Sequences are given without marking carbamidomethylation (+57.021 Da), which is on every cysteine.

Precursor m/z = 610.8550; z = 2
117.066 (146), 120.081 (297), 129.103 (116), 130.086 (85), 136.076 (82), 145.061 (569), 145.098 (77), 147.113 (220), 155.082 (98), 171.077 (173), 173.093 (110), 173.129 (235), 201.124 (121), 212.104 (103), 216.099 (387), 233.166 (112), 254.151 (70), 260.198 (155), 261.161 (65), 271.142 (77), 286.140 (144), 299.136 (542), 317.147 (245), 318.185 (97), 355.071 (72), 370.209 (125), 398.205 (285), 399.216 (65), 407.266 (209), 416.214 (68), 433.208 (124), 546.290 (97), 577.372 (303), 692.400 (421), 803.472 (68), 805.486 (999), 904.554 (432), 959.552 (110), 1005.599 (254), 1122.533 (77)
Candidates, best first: {"SGATVIN(+0.98)GLFLK": 0.99}
PTMs: deamidation on N7
Molecular formula: C56H93N13O17
Calculated monoisotopic mass: 1219.6812 Da
Explained intensity: 85%
Cleavages seen: 9 of 11
Protein match: Geranylgeranyl diphosphate reductase, chloroplastic (CHLP, Q9CA67)
Position in protein: 161-172
Matched peaks: 117.066 -> a2, 120.081 -> F immonium, 129.103 -> y1-H2O, 130.086 -> y1-NH3, 145.061 -> b2, 145.098 -> int(AT-CO), 147.113 -> y1, 155.082 -> int(AT-H2O), 173.093 -> int(AT), 173.129 -> int(TV-CO), 201.124 -> int(TV), 216.099 -> b3, 233.166 -> int(LF-CO), 260.198 -> y2, 261.161 -> int(LF), 286.140 -> int(IN(+0.98)G), 299.136 -> b4-H2O, 317.147 -> b4, 398.205 -> b5-H2O, 407.266 -> y3, 416.214 -> b5, 433.208 -> int(N(+0.98)GLF), 577.372 -> y5, 692.400 -> y6, 805.486 -> y7, 904.554 -> y8, 1005.599 -> y9

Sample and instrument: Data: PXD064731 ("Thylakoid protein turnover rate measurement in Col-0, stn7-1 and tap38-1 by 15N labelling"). Source organism: Arabidopsis thaliana. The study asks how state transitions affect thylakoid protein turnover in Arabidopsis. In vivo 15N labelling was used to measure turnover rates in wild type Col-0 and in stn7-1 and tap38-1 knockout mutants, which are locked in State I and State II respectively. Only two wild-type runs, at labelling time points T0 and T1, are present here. Sample details: strain: Col-0; genotype: wild type; treatment: 15N metabolic labelling. Proteolysis: trypsin. Spectra were recorded on Orbitrap Exploris 240 using HCD fragmentation.